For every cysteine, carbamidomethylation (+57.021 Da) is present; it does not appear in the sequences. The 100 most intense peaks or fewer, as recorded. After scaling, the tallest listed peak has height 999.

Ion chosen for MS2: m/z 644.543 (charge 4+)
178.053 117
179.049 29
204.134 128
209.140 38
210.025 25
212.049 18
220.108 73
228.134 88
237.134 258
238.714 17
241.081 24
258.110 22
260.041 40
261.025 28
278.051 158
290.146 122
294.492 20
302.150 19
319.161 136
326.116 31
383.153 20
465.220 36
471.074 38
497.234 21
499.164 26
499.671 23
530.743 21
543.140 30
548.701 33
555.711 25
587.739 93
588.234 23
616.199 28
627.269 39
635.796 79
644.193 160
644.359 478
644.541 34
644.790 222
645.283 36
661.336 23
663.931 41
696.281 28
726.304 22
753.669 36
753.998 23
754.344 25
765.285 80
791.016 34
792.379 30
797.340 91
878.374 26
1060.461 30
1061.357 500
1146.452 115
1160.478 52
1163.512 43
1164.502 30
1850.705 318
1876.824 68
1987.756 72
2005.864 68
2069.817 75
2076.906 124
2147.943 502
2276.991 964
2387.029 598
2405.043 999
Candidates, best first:
1. GLQEAAEERESAREEEEAEQER: 90%
Calculated monoisotopic mass: 2574.1430 Da
Neutral mass: 2574.143 Da
Explained peaks: {"1876.82": "y15", "2005.86": "y16", "2076.91": "y17", "2147.94": "y18", "2276.99": "y19", "2405.04": "y20", "2387.03": "y20-H2O", "644.54": "p^4+", "258.11": "int. QE"}

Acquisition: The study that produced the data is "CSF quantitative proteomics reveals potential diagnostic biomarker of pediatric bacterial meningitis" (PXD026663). Sample species: Homo sapiens. Sample conditions: material: cerebrospinal fluid. Enzyme: trypsin. Acquired on Q Exactive. The software merged each recognised isotope cluster into one peak at charge 1.